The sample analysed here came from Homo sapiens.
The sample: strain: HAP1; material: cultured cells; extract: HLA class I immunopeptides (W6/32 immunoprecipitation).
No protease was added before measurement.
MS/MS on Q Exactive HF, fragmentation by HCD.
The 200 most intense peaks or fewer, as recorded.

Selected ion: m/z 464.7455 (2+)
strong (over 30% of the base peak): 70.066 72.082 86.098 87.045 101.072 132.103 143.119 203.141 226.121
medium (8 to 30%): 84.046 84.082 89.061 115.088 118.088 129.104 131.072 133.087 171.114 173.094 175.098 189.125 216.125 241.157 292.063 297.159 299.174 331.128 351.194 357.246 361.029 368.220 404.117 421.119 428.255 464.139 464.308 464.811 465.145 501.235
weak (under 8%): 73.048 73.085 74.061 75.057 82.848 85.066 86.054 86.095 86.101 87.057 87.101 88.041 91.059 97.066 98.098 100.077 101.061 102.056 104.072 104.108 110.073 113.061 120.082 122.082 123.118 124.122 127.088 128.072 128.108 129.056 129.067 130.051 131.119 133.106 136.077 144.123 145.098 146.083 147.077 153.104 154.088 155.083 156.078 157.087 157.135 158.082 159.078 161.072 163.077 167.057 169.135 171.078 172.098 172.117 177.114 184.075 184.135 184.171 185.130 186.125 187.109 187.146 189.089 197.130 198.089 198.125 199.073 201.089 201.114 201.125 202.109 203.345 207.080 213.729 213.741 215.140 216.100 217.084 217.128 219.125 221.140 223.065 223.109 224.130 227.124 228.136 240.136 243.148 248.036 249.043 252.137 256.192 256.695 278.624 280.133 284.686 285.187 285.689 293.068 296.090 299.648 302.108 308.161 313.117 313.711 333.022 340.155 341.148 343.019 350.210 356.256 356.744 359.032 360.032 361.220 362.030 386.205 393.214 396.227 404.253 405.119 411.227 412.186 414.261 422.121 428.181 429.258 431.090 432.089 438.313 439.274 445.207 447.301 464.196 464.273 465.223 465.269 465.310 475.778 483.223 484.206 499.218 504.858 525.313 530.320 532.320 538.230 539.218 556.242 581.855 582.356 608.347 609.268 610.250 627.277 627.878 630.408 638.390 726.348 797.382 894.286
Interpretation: GIQSDPQAL (99%)
PTMs: none | Theoretical neutral mass: 927.4662 Da | Error: +11.1 ppm | Explained intensity: 39% | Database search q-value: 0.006 | Stretches of unproven order: G1-I2, P6-Q7
Fragment matches:
immonium P	70.066
immonium Q-NH3	84.046
immonium L/I	86.098
immonium D	88.041
immonium Q	101.072
y1	132.103
y1 13C	133.106
a2	143.119
a2 13C	144.123
b2-H2O	153.104
b2	171.114
b2 13C	172.117
y2-H2O	185.130
y2	203.141
int. PQA	297.159
b3	299.174
int. QSD-H2O	313.117
int. QSD	331.128
int. DPQ	341.148
b4	386.205
y4-NH3	411.227
int. DPQA	412.186
int. QSDP	428.181
y4	428.255
y4 13C	429.258
b5-H2O	483.223
b5-NH3	484.206
b5	501.235
b7	726.348
b8	797.382